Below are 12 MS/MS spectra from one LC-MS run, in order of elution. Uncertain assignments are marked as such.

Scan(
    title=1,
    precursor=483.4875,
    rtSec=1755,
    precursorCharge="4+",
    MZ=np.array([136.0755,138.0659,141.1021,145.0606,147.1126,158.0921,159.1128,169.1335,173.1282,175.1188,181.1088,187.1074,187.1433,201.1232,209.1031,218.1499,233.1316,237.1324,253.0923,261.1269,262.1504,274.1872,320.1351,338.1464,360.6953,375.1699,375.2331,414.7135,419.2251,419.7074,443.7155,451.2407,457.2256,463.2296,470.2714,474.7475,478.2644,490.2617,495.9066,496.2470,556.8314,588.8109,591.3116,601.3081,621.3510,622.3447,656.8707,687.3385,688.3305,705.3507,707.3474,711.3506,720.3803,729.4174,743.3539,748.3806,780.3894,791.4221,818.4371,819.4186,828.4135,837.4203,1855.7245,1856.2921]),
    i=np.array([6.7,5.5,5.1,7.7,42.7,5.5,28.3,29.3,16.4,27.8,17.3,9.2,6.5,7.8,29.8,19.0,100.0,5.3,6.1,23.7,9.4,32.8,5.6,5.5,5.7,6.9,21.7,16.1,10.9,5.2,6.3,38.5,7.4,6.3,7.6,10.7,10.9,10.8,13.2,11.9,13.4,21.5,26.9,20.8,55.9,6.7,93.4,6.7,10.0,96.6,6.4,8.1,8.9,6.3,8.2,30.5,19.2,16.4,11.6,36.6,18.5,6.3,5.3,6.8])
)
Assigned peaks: y(1) (147.1126), y(5) (601.3081), y(8)^2 (443.7155), y(13)^2 (743.3539), y(13)^3 (495.9066), b(2) (145.0606)
Top hit: SGTSIPLHDHPGMHGM(ox)LK - fairly confident, 85%
Elemental formula: C82H131N25O25S2
Mass error: +1.0 ppm
Another precursor seems to contribute: M(ox)INTDLSR (2+, m/z 483.24): y(1) (175.1188), b(2) (261.1269), y(2) (262.1504), b(3) (375.1699), y(3) (375.2331), y(4) (490.2617), y(5) (591.3116), y(6) (705.3507), y(7) (818.4371)

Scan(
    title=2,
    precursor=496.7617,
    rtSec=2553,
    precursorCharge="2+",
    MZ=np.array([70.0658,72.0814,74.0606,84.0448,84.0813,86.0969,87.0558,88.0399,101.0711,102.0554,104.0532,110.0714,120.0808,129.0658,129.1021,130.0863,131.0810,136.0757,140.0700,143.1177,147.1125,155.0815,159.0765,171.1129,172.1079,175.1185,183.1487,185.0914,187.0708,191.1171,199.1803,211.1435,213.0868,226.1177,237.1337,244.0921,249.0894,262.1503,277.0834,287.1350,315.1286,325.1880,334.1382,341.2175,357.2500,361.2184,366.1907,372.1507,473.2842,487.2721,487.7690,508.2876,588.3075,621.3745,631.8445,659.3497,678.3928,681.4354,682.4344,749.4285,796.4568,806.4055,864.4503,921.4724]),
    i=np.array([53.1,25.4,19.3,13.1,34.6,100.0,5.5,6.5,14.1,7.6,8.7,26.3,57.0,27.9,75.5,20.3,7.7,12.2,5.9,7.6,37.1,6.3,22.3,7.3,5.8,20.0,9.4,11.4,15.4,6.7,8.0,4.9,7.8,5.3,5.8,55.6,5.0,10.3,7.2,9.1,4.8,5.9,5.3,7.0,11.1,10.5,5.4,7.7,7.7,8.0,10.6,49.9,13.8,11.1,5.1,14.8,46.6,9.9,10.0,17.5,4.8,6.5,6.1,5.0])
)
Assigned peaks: y(1) (175.1185), y(2) (262.1503), y(3) (361.2184), y(4) (508.2876), y(5) (621.3745), y(6) (678.3928), y(7) (749.4285), y(8) (864.4503), y(9) (921.4724), b(2) (129.0658), b(3) (244.0921), b(4) (315.1286), b(5) (372.1507), a(2) (101.0711), a(4) (287.1350), GI-28 internal (143.1177), DA-28 internal (159.0765), GI internal (171.1129), DA internal (187.0708), immonium V (72.0814), immonium L/I (86.0969), immonium D (88.0399), immonium F (120.0808)
Top hit: AGDAGIFVSR - confident, 99%
Elemental formula: C43H69N13O14
Mass error: +0.2 ppm

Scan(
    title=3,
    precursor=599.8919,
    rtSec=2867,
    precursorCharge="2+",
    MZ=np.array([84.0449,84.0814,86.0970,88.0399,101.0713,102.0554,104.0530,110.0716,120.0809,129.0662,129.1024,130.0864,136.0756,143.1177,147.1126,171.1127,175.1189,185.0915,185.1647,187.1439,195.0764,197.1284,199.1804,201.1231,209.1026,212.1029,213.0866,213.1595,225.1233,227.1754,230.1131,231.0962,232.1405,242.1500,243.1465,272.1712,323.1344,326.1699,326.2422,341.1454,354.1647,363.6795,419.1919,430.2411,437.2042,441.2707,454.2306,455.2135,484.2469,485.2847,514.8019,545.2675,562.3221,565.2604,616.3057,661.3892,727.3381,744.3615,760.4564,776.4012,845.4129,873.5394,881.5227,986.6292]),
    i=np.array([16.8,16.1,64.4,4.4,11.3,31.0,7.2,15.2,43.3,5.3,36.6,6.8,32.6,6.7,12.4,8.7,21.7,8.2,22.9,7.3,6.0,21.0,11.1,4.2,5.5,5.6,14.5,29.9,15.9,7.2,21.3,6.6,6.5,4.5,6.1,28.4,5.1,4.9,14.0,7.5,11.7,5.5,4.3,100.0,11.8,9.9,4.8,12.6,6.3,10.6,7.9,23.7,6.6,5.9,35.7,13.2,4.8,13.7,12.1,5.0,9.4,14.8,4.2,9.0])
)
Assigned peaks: y(1) (147.1126), y(5) (562.3221), y(6) (661.3892), y(7) (760.4564), y(8) (873.5394), y(9) (986.6292), b(2) (213.1595), b(3) (326.2422), y(1)-18 (129.1024), y(1)-17 (130.0864), a(2) (185.1647), immonium E-18 (84.0449), immonium K-17 (84.0814), immonium L/I (86.0970), immonium E (102.0554)
Top hit: VLILVVSAEKK - confident, 99%
Elemental formula: C56H103N13O15
Mass error: -0.3 ppm

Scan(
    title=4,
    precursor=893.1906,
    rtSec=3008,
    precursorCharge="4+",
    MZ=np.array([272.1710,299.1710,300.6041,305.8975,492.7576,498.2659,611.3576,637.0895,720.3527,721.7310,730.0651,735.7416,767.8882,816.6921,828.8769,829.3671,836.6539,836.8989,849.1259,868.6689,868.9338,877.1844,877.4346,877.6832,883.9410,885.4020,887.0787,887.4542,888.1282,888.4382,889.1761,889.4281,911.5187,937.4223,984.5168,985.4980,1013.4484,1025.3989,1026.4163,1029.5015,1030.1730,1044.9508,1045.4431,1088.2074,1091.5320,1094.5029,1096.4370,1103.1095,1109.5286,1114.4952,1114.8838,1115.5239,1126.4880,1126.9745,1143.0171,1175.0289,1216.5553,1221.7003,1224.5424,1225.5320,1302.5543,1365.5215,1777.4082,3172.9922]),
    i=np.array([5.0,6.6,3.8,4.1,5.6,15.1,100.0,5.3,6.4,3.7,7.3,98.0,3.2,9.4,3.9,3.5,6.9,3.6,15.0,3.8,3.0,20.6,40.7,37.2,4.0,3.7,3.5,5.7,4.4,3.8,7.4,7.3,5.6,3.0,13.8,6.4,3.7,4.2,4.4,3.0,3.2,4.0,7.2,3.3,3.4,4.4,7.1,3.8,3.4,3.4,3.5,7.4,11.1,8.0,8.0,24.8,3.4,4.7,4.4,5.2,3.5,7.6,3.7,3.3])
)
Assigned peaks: y(8) (911.5187), y(11) (1221.7003), y(11)^2 (611.3576), y(19)^2 (1103.1095), y(19)^3 (735.7416), y(23)^3 (849.1259), y(24)^3 (887.4542), y(29)^3 (1114.8838), b(3) (299.1710), b(8) (1025.3989), b(9) (1096.4370), b(12) (1365.5215), b(20)^2 (1175.0289), b(23)^3 (887.0787)
Top hit: VQAWYM(ox)DDAPGDPRQPHRPDPGRPVGLEQLR - fairly confident, 90%
Elemental formula: C155H237N49O47S
Mass error: -1.4 ppm

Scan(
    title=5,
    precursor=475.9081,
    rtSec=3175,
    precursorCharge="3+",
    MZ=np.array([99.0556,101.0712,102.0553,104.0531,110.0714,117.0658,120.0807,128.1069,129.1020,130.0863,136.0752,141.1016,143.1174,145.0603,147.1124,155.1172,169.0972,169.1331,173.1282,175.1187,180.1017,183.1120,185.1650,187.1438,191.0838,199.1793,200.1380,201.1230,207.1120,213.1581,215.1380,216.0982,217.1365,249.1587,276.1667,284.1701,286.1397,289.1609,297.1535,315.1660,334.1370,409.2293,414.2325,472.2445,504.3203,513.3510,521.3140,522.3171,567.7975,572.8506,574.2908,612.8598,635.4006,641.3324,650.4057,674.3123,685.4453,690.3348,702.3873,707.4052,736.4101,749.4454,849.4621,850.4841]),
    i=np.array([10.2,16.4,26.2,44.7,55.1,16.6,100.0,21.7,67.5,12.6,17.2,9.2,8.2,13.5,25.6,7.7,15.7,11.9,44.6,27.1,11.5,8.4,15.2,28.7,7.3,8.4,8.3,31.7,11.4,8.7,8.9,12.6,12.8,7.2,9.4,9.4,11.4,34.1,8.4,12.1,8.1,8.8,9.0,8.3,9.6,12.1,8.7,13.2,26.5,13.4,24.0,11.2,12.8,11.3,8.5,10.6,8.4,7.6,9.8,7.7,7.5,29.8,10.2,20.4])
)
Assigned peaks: y(1) (175.1187), y(2) (289.1609), y(5) (574.2908), y(6) (702.3873), y(7) (849.4621), y(10)^2 (567.7975), y(11)^2 (641.3324), b(2) (145.0603), a(2) (117.0658), GEV internal (286.1397), FGE internal (334.1370), KGID internal (414.2325), immonium E (102.0553), immonium F (120.0807)
Top hit: GSFGEVFKGIDNR - confident, 99%
Elemental formula: C63H96N18O20
Mass error: -1.7 ppm

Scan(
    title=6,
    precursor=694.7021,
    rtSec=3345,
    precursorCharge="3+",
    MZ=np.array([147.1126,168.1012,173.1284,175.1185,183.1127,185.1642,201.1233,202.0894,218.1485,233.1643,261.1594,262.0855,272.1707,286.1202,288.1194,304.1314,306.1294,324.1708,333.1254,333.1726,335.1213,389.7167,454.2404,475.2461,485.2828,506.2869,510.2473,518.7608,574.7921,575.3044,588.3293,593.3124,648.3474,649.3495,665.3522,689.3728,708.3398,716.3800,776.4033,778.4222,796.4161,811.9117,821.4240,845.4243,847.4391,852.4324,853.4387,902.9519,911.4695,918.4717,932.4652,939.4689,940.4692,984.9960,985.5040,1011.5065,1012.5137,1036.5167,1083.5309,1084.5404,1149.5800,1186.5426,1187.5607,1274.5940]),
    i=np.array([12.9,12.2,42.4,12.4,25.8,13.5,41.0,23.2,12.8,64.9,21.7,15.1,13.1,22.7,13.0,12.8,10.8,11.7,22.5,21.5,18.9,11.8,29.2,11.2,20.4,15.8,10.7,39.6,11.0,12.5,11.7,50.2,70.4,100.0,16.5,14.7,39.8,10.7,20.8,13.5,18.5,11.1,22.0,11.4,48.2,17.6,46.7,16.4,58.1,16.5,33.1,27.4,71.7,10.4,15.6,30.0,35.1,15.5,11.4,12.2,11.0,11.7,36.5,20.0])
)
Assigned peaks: y(1) (175.1185), y(2) (272.1707), y(4) (506.2869), y(5) (593.3124), y(6) (708.3398), y(7) (821.4240), y(15)^2 (847.4391), y(16)^2 (911.4695), y(17)^2 (984.9960), b(2) (261.1594), b(10)^2 (574.7921), y(5)-18 (575.3044), y(16)-17^2 (902.9519), a(2) (233.1643), y(17)^2+i (985.5040)
Top hit: LFQASRPSFNLLDSPHPR - confident, 99%
Elemental formula: C94H144N28O26
Mass error: +1.8 ppm

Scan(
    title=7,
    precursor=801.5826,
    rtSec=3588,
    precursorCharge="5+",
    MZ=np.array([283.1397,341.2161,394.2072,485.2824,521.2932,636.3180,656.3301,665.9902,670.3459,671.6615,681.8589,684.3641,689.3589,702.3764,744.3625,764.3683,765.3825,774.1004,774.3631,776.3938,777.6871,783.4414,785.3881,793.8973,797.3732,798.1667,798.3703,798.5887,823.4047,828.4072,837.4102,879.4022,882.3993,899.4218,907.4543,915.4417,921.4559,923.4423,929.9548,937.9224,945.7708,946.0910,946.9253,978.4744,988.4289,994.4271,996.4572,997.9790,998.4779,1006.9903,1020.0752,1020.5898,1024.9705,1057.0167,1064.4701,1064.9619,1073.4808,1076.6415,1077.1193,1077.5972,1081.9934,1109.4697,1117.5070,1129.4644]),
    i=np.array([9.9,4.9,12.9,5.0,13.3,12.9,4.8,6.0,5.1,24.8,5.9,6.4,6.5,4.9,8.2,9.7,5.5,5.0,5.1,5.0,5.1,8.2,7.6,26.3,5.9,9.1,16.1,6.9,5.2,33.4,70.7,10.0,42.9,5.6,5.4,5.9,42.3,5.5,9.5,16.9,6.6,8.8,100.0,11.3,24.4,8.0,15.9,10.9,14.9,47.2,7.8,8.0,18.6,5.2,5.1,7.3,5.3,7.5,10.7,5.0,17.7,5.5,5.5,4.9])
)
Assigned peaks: y(5) (521.2932), y(6) (636.3180), y(7) (764.3683), y(8) (879.4022), y(9) (994.4271), y(16)^2 (882.3993), y(17)^2 (946.9253), y(18)^2 (996.4572), y(19)^2 (1024.9705), y(20)^2 (1081.9934), y(21)^2 (1117.5070), y(22)^3 (777.6871), b(9) (988.4289), b(13)^2 (744.3625), b(14)^2 (793.8973), b(15)^2 (837.4102), b(17)^2 (921.4559), b(18)^2 (978.4744), b(19)^2 (1006.9903), b(19)^3 (671.6615), y(17)-18^2 (937.9224), y(20)-17^2 (1073.4808), b(14)-17^2 (785.3881), b(15)-18^2 (828.4072), b(19)-18^2 (997.9790), b(19)-17^2 (998.4779), prec-17^5 (798.1667), PAN internal (283.1397), prec-17^5+i (798.3703)
Top hit: EGNRDTSLDFRPVVSPANGVEGVRVDQDDDQDSSSLK - fairly confident, 90%
Elemental formula: C164H263N51O66
Mass error: -0.6 ppm

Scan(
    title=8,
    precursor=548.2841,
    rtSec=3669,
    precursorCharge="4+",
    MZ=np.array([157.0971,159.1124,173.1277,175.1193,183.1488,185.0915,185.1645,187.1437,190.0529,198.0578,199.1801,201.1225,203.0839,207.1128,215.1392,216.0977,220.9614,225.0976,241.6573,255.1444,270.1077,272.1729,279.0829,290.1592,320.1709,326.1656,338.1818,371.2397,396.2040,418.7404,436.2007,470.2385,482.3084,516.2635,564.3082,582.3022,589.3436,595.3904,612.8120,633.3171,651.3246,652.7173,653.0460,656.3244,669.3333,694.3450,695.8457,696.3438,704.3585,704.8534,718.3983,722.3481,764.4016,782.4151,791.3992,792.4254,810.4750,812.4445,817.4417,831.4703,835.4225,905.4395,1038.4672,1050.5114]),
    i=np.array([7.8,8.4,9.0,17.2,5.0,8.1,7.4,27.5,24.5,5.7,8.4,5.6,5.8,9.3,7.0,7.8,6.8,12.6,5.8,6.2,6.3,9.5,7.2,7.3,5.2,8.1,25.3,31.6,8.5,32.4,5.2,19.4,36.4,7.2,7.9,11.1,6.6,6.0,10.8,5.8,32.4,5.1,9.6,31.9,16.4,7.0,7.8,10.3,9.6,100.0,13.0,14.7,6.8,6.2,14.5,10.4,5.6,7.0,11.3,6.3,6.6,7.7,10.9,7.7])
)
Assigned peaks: y(1) (175.1193), y(2) (272.1729), y(3) (371.2397), y(7)^2 (418.7404), y(10)^2 (612.8120), y(11)^2 (656.3244), y(12)^2 (704.8534), y(12)^3 (470.2385), b(2) (225.0976), b(3) (338.1818), b(5) (582.3022), b(6) (669.3333), b(7) (782.4151), y(2)-17 (255.1444), y(12)-18^2 (695.8457), y(12)-17^2 (696.3438), b(3)-18 (320.1709), b(6)-18 (651.3246), b(6)-18^2 (326.1656), b(7)-18 (764.4016), PS-28 internal (157.0971), SL-28 internal (173.1277), PS internal (185.0915), SL internal (201.1225), SQ internal (216.0977)
Top hit: HSLPFSLPSQMEPRPDVPR - confident, 99%
Elemental formula: C97H152N28O28S
Mass error: +1.0 ppm

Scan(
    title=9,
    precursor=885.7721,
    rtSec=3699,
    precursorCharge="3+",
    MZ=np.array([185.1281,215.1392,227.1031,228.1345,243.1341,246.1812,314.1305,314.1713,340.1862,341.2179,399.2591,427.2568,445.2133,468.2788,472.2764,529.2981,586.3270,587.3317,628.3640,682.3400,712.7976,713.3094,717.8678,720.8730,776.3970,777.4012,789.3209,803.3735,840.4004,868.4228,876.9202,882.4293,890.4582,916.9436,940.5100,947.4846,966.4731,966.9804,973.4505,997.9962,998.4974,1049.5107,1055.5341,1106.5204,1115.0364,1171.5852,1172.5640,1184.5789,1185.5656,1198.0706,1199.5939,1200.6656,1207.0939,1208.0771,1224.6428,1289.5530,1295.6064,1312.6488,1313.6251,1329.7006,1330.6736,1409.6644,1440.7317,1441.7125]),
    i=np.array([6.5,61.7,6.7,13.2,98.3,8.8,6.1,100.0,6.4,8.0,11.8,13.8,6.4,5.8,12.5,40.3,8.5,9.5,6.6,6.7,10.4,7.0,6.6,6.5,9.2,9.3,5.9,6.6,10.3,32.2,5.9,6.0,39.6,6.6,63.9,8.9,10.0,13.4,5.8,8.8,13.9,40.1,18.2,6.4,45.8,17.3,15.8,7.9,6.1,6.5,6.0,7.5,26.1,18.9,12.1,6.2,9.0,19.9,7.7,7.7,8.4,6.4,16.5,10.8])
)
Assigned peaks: y(2) (246.1812), y(4) (472.2764), y(5) (529.2981), y(6) (628.3640), y(9) (940.5100), y(10) (1055.5341), y(11) (1184.5789), y(12) (1312.6488), y(13) (1440.7317), y(13)^2 (720.8730), y(14)^2 (777.4012), y(16)^2 (890.4582), y(17)^2 (947.4846), y(18)^2 (997.9962), y(19)^2 (1049.5107), y(20)^2 (1115.0364), y(21)^2 (1171.5852), y(22)^2 (1207.0939), b(2) (243.1341), b(3) (314.1713), b(4) (427.2568), b(9) (973.4505), y(12)-17 (1295.6064), y(20)-17^2 (1106.5204), y(22)-18^2 (1198.0706), a(2) (215.1392), a(4) (399.2591), AL internal (185.1281), PE internal (227.1031), PEI internal (340.1862), EALM internal (445.2133), PEIK internal (468.2788), y(18)^2+i (998.4974)
Top hit: LEALMCTNPEIKQEDPTNVGPEVK - confident, 99%
Elemental formula: C113H187N29O40S2
Mass error: +0.5 ppm

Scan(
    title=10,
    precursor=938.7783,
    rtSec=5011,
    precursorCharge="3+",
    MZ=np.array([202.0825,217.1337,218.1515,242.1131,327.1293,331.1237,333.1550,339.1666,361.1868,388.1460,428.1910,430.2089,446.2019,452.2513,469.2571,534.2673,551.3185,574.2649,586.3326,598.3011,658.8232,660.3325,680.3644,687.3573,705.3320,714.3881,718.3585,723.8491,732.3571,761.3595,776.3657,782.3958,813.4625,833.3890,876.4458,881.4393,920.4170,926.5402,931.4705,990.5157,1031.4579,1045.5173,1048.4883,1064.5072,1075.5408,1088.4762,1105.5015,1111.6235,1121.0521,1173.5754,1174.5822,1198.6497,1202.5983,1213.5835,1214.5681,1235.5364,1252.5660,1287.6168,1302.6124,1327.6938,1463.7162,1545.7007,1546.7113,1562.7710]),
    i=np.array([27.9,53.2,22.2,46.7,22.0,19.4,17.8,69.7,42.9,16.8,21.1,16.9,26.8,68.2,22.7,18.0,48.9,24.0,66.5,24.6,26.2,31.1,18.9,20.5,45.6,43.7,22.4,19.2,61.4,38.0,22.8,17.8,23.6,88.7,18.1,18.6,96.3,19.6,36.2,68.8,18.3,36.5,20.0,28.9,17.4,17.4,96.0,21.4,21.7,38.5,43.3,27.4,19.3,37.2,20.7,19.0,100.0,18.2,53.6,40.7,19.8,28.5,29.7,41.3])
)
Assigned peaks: y(2) (218.1515), y(9) (920.4170), y(10) (1048.4883), y(11) (1105.5015), y(12) (1252.5660), y(20)^2 (1121.0521), y(22)^2 (1213.5835), b(3) (242.1131), b(5) (446.2019), b(6) (574.2649), b(12) (1302.6124), b(14) (1562.7710), y(10)-17 (1031.4579), y(11)-17 (1088.4762), y(12)-17 (1235.5364), b(5)-18 (428.1910), PDN internal (327.1293), FGQ internal (333.1550), PFGQ internal (430.2089)
Top hit: SGPFGQVFRPDNFIFGQCGAGNNWAK - fairly confident, 90%
Elemental formula: C128H180N36O35S
Mass error: -0.1 ppm

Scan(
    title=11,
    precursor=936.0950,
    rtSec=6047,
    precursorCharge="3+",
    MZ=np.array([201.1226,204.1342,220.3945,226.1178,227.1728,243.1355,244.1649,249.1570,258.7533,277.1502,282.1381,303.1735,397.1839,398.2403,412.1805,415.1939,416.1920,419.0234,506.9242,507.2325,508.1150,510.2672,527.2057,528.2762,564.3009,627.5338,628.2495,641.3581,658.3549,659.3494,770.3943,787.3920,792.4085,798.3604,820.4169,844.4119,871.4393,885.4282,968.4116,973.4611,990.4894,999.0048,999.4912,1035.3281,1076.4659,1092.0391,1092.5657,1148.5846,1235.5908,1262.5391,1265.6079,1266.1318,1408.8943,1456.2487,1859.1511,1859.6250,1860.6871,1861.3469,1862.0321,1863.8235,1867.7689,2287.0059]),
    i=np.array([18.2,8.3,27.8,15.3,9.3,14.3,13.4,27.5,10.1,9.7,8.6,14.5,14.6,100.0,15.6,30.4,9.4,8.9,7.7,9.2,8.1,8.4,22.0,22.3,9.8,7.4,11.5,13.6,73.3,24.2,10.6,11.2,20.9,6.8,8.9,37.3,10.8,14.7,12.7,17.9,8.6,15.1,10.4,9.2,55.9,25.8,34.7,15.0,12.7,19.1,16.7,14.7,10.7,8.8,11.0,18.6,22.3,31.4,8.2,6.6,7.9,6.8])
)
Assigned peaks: y(2) (244.1649), y(4) (398.2403), y(6) (658.3549), y(7) (787.3920), y(8) (844.4119), y(9) (973.4611), y(10) (1076.4659), y(11) (1262.5391), y(17)^2 (968.4116), b(3) (415.1939), b(4) (528.2762), b(5) (641.3581), b(6) (770.3943), b(7) (871.4393), b(3)-18 (397.1839), b(4)-18 (510.2672), b(11)-17 (1265.6079), a(2) (201.1226), PQ internal (226.1178), LL internal (227.1728), PQAD internal (412.1805), PQADD internal (527.2057)
Top hit: EVWLLETPQADDFWCEGEPYPGPK - confident, 99%
Elemental formula: C130H180N28O40S
Mass error: -0.0 ppm

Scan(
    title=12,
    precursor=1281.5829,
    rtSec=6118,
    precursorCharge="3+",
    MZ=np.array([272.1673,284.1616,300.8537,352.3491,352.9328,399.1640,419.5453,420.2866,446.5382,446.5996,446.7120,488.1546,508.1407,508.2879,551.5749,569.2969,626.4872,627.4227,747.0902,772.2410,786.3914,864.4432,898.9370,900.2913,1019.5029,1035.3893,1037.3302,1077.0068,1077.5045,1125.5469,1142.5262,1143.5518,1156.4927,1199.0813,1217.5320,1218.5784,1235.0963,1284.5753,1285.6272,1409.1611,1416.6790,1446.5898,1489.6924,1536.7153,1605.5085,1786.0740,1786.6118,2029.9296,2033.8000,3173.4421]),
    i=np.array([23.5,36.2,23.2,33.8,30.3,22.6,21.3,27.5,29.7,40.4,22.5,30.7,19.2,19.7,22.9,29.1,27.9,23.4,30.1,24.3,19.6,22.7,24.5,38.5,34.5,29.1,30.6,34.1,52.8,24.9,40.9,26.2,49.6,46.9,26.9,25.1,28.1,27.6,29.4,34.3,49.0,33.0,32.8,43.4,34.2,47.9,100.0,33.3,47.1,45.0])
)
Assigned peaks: y(7) (772.2410), y(8) (900.2913), y(14) (1446.5898), b(11) (1156.4927), b(12) (1284.5753), b(17)^2 (898.9370), b(19)^2 (1019.5029), b(20)^2 (1077.0068), b(21)^2 (1142.5262), b(22)^2 (1199.0813), b(3)-18 (284.1616), b(20)^2+i (1077.5045)
Top hit: STLAESSDHVEKSPQSLLQDMLATGGFLQGDEADCY - tentative, 60%

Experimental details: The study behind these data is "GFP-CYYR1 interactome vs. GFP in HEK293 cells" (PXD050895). This one is from Homo sapiens. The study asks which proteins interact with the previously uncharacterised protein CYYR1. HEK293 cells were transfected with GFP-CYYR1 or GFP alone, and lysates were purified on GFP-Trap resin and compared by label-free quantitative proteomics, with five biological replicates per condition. Sample details: strain: HEK293; material: cell lysate; extract: GFP-Trap affinity pull-down. The enzyme used for digestion was trypsin. Setup: Q Exactive HF-X, HCD.